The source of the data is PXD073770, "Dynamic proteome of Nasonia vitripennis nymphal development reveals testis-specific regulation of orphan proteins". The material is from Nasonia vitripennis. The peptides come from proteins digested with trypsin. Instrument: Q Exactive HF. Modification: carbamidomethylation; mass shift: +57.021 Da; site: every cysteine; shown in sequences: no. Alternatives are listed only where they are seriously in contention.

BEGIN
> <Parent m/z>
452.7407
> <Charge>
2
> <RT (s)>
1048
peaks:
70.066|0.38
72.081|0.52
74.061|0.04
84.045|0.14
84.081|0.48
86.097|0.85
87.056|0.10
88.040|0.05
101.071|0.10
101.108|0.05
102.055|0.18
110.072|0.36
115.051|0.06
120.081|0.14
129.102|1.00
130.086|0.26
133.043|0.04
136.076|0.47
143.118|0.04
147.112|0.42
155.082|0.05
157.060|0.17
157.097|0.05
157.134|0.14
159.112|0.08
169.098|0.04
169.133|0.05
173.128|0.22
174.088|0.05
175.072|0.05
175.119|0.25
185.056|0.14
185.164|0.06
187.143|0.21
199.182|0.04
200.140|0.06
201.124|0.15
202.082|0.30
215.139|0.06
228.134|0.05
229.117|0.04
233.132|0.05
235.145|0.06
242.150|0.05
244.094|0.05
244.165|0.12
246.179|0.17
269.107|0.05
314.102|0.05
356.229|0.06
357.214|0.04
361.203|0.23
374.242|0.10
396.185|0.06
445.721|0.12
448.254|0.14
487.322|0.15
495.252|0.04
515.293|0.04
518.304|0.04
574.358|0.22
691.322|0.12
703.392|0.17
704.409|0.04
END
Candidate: SNESIQVK
Reliability: 99%
Precursor error: +0.8 ppm
Intensity explained: 56%
Backbone bonds with an ion: 6 of 7
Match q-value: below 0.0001
Observed mass: 903.467 Da
Order not shown by the fragments: S1-N2
Ion assignments: 72.081: Imm-V; 84.045: Imm-E-H2O; 84.081: Imm-K-NH3; 86.097: Imm-L/I; 87.056: Imm-N; 101.071: Imm-Q; 101.108: Imm-K; 102.055: Imm-E; 129.102: y(1)-H2O+; 130.086: y(1)-NH3+; 147.112: y(1)+; 174.088: a(2)+; 185.056: b(2)-NH3+; 202.082: b(2)+; 244.165: y(4)++; 246.179: y(2)+; 314.102: b(3)-NH3+; 356.229: y(3)-H2O+; 357.214: y(3)-NH3+; 374.242: y(3)+; 487.322: y(4)+; 574.358: y(5)+; 703.392: y(6)+